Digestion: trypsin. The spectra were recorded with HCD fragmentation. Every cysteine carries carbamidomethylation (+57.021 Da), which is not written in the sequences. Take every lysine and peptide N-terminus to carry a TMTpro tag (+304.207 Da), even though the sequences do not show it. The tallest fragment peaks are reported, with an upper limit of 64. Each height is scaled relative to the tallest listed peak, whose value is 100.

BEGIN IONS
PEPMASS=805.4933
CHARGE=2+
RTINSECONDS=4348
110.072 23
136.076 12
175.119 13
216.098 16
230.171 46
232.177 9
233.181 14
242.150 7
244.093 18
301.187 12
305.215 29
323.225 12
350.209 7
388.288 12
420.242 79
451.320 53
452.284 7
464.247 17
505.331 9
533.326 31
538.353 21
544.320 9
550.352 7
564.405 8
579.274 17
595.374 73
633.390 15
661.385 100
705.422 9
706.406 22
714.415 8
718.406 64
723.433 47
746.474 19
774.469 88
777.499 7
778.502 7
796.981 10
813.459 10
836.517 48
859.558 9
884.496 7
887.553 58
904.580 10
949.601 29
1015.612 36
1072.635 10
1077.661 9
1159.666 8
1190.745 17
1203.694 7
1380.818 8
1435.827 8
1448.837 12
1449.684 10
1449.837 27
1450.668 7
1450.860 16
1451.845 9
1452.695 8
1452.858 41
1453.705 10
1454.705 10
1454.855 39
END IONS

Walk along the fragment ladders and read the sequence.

Since the precursor at m/z 805.4933 has charge 2+, its neutral mass is 1608.972 Da.

y fragments, read from the C-terminus, starting with one water and one proton (19.018):
y1 451.320: +432.302 = K(+304.21)
y2 538.353: +87.033 = S
y3 595.374: +57.021 = G
y4 723.433: +128.059 = Q
y5 836.517: +113.084 = L/I
y6 949.601: +113.084 = L/I
y7 1077.661: +128.060 = Q
y8 1190.745: +113.084 = L/I
From the final y ion to the full peptide (MH+): 419.23 = D with the terminal +304.21

Take a proton (1.007) as the start and read the b series from the N-terminus:
b1 420.242: +419.235 = D with the terminal +304.21
b2 533.326: +113.084 = L/I
b3 661.385: +128.059 = Q
b4 774.469: +113.084 = L/I
b5 887.553: +113.084 = L/I
b6 1015.612: +128.059 = Q
b7 1072.635: +57.023 = G
b8 1159.666: +87.031 = S
Gap from the last b ion to MH+ - H2O: 432.30 = K(+304.21)

The spectrum is assigned to DLQLLQGSK, calculated mass 1608.970 Da. Telling L from I takes more than these masses.

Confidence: high
Ion assignments:
y1 451.320
y2 538.353
y3 595.374
y4 723.433
y5 836.517
y6 949.601
y7 1077.661
y8 1190.745
b1 420.242
b2 533.326
b3 661.385
b4 774.469
b5 887.553
b6 1015.612
b7 1072.635
b8 1159.666
y4-H2O 705.422
y4-NH3 706.406
a2 505.331
a3 633.390
a4 746.474
a5 859.558
prec-NH3++ 796.981
internal LQ 242.150
whole tag 305.215